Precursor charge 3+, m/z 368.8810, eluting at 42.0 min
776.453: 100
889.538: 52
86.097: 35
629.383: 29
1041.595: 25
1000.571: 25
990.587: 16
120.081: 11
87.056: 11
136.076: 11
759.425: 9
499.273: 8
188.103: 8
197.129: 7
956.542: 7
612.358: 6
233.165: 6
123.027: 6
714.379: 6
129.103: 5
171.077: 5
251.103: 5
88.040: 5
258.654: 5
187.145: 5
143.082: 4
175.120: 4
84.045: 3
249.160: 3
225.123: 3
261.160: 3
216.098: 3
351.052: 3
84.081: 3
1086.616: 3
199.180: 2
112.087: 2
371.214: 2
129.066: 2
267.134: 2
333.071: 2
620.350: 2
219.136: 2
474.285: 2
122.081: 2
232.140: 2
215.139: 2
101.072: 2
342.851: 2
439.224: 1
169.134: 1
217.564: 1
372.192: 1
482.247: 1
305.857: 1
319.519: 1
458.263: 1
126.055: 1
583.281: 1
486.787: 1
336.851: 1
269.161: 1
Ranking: {"NTLFIQRGR": "confident"}
Intensity explained: 69%
Species: Homo sapiens
Stretches of unproven order: Q6-R7
Peak assignments:
776.45: y6
889.54: y7
86.10: L/I immonium
629.38: y5
990.59: y8
120.08: F immonium
87.06: a1
759.43: y6-NH3
499.27: y4-NH3
188.10: a2
197.13: int(TL-H2O)
612.36: y5-NH3
233.17: int(LF-CO)
258.65: y4++
187.15: int(TL-CO)
175.12: y1
84.05: Q-NH3 immonium
261.16: int(LF)
216.10: b2
112.09: R-NH3 immonium
371.21: y3-NH3
232.14: y2
215.14: int(TL)
101.07: Q immonium
486.79: y8-H2O++

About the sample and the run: The sample was sourced from Homo sapiens. Sample conditions: extract: MHC class I immunoprecipitated peptides. Digestion: none; peptides measured without protease treatment. Data acquired on orbitrap.